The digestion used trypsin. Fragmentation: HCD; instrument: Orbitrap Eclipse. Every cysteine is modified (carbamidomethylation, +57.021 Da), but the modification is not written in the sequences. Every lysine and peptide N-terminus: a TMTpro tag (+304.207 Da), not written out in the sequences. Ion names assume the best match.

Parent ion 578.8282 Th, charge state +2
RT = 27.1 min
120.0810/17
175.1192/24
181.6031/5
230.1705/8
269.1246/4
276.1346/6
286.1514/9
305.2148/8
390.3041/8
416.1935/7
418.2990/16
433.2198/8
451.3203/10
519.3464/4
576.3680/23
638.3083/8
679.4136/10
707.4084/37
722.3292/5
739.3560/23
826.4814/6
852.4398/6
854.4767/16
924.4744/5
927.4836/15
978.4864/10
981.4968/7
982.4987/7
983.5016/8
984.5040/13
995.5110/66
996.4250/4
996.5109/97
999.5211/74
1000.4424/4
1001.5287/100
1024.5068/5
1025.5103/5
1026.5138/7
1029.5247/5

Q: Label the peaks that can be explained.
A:
175.1192,y1 +R
638.3083,y5
739.3560,y6 +T
418.2990,b1 +I
519.3464,b2 +T
576.3680,b3 +G
707.4084,b4 +M
854.4767,b5 +F
286.1514,y2-NH3
433.2198,y3-NH3
722.3292,y6-NH3
390.3041,a1
679.4136,a4
826.4814,a5
120.0810,imm F
305.2148,cleaved tag

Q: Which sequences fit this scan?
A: ITGMFQR (0.99)

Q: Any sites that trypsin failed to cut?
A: None were missed.

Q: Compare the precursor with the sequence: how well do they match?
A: The calculated m/z equals 578.8270; accordingly, the error equals +2.0 ppm.

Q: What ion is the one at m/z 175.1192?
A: You are looking at y1 at m/z 175.1192, which corresponds to the last residue (R), charge 1+.